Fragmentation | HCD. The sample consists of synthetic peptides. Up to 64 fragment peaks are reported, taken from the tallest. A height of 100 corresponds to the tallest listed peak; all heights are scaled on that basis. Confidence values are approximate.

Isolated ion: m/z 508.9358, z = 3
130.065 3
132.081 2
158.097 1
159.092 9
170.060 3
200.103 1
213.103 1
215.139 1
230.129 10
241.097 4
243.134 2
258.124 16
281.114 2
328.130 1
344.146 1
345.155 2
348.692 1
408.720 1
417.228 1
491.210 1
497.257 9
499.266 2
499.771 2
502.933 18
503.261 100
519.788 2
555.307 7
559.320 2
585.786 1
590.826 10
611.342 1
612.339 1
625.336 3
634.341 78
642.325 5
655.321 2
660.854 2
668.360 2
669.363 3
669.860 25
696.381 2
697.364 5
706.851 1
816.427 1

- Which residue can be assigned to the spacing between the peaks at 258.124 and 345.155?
  The observed gap, 87.031, agrees with the residue mass of serine (S), 87.032.

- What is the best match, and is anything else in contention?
  WASAAQTIHSSLPR [99%]

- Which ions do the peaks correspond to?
  503.261 p-NH3+++, 634.341 y12++, 669.860 y13++, 502.933 p-H2O+++, 258.124 b2, 590.826 y11++, 230.129 a2, 159.092 imm(W), 555.307 y10++, 625.336 y12-H2O++, 696.381 y6, 345.155 b3, 519.788 y9++, 660.854 y13-H2O++, 559.320 y5, 215.139 internal TI, 348.692 y6++, 200.103 internal AQ